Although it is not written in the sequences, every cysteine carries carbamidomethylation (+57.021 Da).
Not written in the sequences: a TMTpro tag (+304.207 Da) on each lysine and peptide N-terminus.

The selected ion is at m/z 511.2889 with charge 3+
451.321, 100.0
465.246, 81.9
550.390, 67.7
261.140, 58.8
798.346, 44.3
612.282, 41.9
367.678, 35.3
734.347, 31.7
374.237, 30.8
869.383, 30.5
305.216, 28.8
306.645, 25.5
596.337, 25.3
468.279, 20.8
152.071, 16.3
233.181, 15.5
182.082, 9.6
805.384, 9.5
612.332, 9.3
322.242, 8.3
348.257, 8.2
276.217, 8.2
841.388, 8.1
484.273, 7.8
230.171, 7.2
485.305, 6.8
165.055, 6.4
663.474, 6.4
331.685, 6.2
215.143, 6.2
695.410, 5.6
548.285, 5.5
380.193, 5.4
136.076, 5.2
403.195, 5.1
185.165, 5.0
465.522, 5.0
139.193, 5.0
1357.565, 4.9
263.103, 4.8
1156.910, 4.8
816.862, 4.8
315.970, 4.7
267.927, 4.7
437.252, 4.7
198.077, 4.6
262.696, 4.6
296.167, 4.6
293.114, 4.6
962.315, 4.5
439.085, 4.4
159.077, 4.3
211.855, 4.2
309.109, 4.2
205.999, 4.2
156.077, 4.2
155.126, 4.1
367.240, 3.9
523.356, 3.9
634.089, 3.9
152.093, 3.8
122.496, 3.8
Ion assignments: [(451.321, "y1+ +K"), (550.390, "y2+ +V"), (663.474, "y3+ +L"), (465.246, "b1+ +C"), (612.282, "b2+ +M(ox)"), (798.346, "b4+ +AD"), (869.383, "b5+ +A"), (548.285, "b2-CH4SO+"), (734.347, "b4-CH4SO+"), (805.384, "b5-CH4SO+"), (437.252, "a1+"), (841.388, "a5+"), (305.216, "tag ion")]
Interpretation: CM(ox)ADALVK (99%)
Chemical formula: C53[13C]14H116N12[15N]4O19S2; Calculated mass: 1530.8395 Da; Precursor error: +3.5 ppm; Backbone bonds with an ion: 6 of 7; From protein: MICOS complex subunit Mic10 (Micos10, B2RYW8); Taxon: Rattus norvegicus; Residues the ladder does not order: A3-D4

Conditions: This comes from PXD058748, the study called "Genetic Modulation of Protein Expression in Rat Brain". Organism of origin: Rattus norvegicus. The sample: material: whole brain. The protein sample was treated with trypsin for digestion. Note that the data were acquired on Orbitrap Fusion with HCD fragmentation.